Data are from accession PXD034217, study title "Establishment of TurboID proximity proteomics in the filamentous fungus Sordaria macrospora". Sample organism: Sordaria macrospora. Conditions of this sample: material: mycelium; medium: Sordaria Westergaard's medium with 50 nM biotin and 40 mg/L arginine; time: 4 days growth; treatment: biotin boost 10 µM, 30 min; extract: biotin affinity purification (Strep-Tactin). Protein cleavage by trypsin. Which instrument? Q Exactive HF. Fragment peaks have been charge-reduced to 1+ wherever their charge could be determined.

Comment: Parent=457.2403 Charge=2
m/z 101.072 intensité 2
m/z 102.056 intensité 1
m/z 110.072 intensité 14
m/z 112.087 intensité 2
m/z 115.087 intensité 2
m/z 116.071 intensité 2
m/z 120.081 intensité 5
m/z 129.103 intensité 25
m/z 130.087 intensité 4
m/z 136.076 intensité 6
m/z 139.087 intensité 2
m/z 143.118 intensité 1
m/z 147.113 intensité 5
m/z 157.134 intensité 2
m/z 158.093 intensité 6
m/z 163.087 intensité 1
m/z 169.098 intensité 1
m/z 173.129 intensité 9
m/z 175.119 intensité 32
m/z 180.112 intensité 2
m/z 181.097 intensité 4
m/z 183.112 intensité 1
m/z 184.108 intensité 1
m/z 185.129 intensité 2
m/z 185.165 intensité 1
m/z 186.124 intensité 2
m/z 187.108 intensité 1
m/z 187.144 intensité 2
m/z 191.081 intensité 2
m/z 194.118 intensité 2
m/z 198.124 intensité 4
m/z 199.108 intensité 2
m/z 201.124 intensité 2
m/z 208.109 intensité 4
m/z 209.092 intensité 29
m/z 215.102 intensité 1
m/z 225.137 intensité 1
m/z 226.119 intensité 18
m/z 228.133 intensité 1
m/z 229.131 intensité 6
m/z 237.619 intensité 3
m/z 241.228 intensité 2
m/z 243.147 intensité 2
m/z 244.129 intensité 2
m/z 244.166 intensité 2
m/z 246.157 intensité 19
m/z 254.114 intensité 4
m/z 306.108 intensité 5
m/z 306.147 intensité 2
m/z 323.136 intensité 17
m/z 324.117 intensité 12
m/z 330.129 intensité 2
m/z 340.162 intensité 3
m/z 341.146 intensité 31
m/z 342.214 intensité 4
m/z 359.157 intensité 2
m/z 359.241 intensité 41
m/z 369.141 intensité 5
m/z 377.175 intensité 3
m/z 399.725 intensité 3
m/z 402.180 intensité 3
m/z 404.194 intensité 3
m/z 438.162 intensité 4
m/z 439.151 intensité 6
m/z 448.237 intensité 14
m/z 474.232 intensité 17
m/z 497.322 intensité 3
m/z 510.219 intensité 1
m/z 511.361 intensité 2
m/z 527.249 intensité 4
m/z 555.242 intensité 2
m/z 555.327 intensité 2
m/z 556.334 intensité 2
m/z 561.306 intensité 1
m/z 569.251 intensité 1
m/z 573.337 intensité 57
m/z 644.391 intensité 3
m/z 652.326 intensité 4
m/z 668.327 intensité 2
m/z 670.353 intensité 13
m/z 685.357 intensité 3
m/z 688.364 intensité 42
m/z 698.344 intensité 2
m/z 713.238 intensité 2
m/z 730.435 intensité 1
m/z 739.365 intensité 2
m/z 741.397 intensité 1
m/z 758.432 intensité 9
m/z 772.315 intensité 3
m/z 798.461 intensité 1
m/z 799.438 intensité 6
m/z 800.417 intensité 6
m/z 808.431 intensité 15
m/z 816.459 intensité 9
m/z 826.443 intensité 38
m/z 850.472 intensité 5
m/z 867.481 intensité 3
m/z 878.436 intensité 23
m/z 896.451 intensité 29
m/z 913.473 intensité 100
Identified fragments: 102.056 (Imm-E) | 112.087 (Imm-R-NH3) | 158.093 (y1-NH3) | 175.119 (y1) | 184.108 (a2) | 323.136 (b3-H2O) | 324.117 (b3-NH3) | 341.146 (b3) | 448.237 (prec-H2O^2+) | 555.327 (y4-H2O) | 573.337 (y4) | 685.357 (y5-NH3) | 739.365 (b6) | 799.438 (y6)
First choice: NPEELRR (long shot)
Neutral mass: 912.466 Da